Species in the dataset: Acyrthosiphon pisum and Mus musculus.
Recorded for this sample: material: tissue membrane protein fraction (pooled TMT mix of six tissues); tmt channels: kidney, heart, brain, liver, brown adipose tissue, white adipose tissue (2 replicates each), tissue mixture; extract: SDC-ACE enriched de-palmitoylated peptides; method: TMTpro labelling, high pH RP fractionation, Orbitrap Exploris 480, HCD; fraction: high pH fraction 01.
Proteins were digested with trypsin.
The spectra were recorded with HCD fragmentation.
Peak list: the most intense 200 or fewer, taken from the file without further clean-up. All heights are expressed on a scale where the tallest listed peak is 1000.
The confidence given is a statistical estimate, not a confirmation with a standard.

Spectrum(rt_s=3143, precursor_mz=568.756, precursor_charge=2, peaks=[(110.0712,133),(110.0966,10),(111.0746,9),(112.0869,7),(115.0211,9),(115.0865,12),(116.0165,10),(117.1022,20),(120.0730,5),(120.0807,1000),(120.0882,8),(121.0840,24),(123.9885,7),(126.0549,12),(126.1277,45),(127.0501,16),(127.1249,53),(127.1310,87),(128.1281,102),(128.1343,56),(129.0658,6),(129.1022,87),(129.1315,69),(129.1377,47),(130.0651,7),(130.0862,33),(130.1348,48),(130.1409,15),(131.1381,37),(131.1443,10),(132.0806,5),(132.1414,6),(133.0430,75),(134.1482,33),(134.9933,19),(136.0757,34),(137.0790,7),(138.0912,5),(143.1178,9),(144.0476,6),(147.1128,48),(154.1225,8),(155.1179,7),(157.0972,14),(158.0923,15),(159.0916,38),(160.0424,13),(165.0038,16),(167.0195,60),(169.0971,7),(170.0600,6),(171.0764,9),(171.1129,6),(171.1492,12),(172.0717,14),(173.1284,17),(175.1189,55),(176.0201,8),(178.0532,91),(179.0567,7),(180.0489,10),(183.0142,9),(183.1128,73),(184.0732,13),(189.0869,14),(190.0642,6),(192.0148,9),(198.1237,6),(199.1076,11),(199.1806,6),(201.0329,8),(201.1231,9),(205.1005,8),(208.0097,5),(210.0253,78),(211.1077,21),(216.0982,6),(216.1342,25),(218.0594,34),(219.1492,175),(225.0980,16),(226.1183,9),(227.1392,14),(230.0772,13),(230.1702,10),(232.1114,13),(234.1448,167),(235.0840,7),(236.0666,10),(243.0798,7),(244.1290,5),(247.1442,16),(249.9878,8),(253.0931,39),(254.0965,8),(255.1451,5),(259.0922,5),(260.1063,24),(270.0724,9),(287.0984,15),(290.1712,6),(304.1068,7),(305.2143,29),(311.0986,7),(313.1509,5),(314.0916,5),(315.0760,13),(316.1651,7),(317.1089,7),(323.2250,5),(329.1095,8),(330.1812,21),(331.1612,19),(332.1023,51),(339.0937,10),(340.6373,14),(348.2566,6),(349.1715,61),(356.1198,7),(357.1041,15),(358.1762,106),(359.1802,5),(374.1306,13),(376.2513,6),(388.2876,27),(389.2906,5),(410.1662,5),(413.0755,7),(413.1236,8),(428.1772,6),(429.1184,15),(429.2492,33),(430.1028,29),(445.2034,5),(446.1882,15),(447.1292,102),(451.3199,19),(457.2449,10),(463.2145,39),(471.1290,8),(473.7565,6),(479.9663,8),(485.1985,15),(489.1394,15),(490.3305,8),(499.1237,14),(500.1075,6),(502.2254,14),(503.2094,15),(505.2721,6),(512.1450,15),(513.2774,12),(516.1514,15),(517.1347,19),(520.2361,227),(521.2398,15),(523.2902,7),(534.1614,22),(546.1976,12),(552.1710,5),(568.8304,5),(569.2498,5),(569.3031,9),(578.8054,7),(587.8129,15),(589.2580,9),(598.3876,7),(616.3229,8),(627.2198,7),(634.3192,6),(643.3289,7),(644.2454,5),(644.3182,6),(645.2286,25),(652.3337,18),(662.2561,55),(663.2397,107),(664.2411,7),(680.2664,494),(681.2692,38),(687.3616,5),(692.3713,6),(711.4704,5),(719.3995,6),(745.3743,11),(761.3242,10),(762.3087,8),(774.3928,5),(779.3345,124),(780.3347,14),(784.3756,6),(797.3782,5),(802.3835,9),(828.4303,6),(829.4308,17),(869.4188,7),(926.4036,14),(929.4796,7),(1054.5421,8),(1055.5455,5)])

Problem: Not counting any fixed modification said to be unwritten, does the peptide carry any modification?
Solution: Yes, list cyclisation to pyroglutamate on the N-terminus and carbamidomethylation on C5.

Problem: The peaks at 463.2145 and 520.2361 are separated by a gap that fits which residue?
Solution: A residue mass of 57.0215, that of glycine (G), matches the observed gap of 57.0216.

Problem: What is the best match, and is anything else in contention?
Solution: {"(pyro)-QVFVC(cam)GNDSK": "99%"}

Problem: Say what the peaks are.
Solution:
147.1128  y1+
234.1448  y2+
349.1715  y3+
463.2145  y4+
520.2361  y5+
680.2664  y6+
340.6373  y6++
779.3345  y7+
926.4036  y8+
211.1077  b2+
358.1762  b3+
457.2449  b4+
129.1022  y1-H2O+
130.0862  y1-NH3+
216.1342  y2-H2O+
331.1612  y3-H2O+
445.2034  y4-H2O+
446.1882  y4-NH3+
502.2254  y5-H2O+
503.2094  y5-NH3+
662.2561  y6-H2O+
663.2397  y6-NH3+
761.3242  y7-H2O+
762.3087  y7-NH3+
183.1128  a2+
330.1812  a3+
429.2492  a4+
172.0717  internal-GN
190.0642  internal-C(cam)G-CO
218.0594  internal-C(cam)G
219.1492  internal-VF-CO
230.0772  internal-ND
232.1114  internal-VC(cam)-CO
247.1442  internal-VF
260.1063  internal-VC(cam)
287.0984  internal-GND
317.1089  internal-NDS
332.1023  internal-C(cam)GN
374.1306  internal-GNDS
447.1292  internal-C(cam)GND
120.0807  Imm-F
133.0430  Imm-C(cam)
121.0840  Imm-F iso1
359.1802  b3+ iso1
521.2398  y5+ iso1
664.2411  y6-NH3+ iso1
681.2692  y6+ iso1
780.3347  y7+ iso1